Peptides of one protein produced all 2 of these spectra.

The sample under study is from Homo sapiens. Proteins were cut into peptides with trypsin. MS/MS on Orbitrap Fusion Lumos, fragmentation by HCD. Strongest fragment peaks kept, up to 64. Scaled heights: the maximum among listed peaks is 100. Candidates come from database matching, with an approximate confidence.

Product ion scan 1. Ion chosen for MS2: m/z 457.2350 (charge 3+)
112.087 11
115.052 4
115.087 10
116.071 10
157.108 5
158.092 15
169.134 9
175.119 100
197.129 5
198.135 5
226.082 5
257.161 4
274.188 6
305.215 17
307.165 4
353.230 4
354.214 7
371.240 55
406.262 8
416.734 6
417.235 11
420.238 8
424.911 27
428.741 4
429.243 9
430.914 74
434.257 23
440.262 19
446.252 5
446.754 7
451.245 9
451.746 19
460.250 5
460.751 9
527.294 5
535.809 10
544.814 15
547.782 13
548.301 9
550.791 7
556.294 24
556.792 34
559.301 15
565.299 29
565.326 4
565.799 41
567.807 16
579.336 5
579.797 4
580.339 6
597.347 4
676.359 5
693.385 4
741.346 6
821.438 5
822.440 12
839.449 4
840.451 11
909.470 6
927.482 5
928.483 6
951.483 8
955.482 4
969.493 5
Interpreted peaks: [(112.087, "imm(R-NH3)"), (157.108, "y1-H2O"), (158.092, "y1-NH3"), (175.119, "y1"), (257.161, "y2-NH3"), (274.188, "y2"), (305.215, "cleaved tag"), (353.230, "y3-H2O"), (354.214, "y3-NH3"), (371.240, "y3"), (406.262, "a1"), (416.734, "b4^2"), (434.257, "b1"), (440.262, "y4-H3PO4"), (451.245, "b5-H3PO4^2"), (548.301, "b2"), (676.359, "b3")]
Candidates:
1. [+304.2071]-ENQRS[+79.9663]PVR, probability 99%

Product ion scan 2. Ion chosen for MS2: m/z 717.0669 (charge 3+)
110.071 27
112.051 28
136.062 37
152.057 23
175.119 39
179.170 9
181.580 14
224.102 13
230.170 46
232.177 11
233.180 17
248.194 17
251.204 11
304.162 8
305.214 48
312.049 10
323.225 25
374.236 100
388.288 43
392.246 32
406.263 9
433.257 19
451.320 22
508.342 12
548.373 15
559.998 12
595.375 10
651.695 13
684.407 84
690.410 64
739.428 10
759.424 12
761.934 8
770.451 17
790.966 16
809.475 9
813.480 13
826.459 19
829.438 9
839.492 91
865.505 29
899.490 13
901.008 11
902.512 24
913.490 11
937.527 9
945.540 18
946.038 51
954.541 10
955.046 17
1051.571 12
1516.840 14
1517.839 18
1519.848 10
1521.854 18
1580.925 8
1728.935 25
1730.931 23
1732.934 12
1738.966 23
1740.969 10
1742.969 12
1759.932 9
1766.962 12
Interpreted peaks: [(175.119, "y1"), (304.162, "y2"), (305.214, "cleaved tag"), (433.257, "y4^2"), (559.998, "y9^3"), (684.407, "prec-H3PO4^3"), (790.966, "y8^2"), (813.480, "PPK[+304.2071]AD internal"), (839.492, "y9^2"), (865.505, "y4"), (1051.571, "y6"), (1580.925, "y8")]
Candidates:
1. [+304.2071]-S[+79.9663]PPK[+304.2071]ADEK[+304.2071]ER, probability 99%

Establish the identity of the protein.
Peptidyl-prolyl cis-trans isomerase G (PPIG, Q13427).

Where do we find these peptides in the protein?
SPPKADEKER (290-299), ENQRSPVR (393-400).

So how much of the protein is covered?
A total of 18 of 754 residues (2%).